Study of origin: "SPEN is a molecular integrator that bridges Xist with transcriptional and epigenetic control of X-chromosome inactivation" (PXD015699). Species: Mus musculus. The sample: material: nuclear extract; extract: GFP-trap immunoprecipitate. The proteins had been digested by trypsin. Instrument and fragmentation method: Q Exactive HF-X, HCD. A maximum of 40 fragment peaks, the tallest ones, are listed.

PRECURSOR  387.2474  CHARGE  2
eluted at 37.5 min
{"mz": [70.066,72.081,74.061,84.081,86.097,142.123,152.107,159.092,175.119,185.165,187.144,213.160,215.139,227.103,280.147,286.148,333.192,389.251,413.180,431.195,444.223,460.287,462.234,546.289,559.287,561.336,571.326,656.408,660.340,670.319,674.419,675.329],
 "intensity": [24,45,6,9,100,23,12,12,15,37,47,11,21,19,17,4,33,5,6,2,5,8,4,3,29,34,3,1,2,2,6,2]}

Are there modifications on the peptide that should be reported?
No, nothing to report.

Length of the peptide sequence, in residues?
7 residues long.

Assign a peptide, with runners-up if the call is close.
VLTALTR (99%)

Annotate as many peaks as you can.
y1 = 175.119, y3 = 389.251, y4 = 460.287, y5 = 561.336, y6 = 674.419, b2 = 213.160, y6-H2O = 656.408, a2 = 185.165, int(LT-CO) = 187.144, int(LT) = 215.139, Imm-V = 72.081, Imm-T = 74.061, Imm-L/I = 86.097

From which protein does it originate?
Maternal embryonic leucine zipper kinase (Melk, Q61846), residues 529 to 535.